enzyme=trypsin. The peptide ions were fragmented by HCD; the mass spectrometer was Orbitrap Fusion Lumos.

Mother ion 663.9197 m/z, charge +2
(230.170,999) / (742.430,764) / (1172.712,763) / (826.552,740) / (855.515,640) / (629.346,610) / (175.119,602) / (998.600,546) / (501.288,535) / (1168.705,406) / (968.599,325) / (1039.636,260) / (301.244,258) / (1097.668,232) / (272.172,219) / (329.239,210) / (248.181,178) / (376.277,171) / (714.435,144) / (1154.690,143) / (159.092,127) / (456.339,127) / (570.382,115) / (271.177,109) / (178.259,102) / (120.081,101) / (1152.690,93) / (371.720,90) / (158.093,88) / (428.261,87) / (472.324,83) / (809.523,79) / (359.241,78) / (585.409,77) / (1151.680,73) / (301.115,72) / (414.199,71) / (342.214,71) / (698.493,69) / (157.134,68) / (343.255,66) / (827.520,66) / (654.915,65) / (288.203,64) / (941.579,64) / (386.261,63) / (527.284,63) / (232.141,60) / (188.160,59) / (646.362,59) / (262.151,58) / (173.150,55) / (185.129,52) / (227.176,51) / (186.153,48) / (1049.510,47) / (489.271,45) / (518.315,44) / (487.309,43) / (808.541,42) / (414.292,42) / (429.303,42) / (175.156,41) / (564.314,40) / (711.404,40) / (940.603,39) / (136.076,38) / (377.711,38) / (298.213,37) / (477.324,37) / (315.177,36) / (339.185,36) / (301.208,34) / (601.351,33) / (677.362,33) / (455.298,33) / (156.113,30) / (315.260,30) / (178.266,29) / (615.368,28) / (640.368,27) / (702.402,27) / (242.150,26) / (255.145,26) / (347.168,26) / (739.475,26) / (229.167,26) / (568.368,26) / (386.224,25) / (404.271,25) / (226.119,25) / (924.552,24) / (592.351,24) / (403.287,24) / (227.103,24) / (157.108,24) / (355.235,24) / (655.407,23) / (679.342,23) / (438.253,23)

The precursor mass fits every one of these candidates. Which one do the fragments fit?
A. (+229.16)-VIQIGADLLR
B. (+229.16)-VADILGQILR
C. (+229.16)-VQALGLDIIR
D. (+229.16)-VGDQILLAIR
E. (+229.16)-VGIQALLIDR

D. Totals of matched b and y ions: 6 for A, 5 for B, 5 for C, 17 for D and 5 for E.

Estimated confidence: secure, 99%
Peak assignments:
| m/z | ion |
|---|---|
| 175.119 | y1 |
| 288.203 | y2 |
| 359.241 | y3 |
| 472.324 | y4 |
| 585.409 | y5 |
| 698.493 | y6 |
| 826.552 | y7 |
| 941.579 | y8 |
| 998.600 | y9 |
| 329.239 | b1 |
| 386.261 | b2 |
| 501.288 | b3 |
| 629.346 | b4 |
| 742.430 | b5 |
| 855.515 | b6 |
| 968.599 | b7 |
| 1039.636 | b8 |
| 157.108 | y1-H2O |
| 158.093 | y1-NH3 |
| 271.177 | y2-NH3 |
| 342.214 | y3-NH3 |
| 455.298 | y4-NH3 |
| 809.523 | y7-NH3 |
| 924.552 | y8-NH3 |
| 301.244 | a1 |
| 601.351 | a4 |
| 714.435 | a5 |
| 827.520 | a6 |
| 940.603 | a7 |
| 654.915 | precursor-H2O^2 |
| 655.407 | precursor-NH3^2 |
| 157.134 | internal-LA-CO |
| 185.129 | internal-LA |
| 227.176 | internal-IL |
| 242.150 | internal-QI |
| 298.213 | internal-LLA |
| 301.115 | internal-GDQ |
| 355.235 | internal-QIL |
| 414.199 | internal-GDQI |
| 230.170 | tag ion |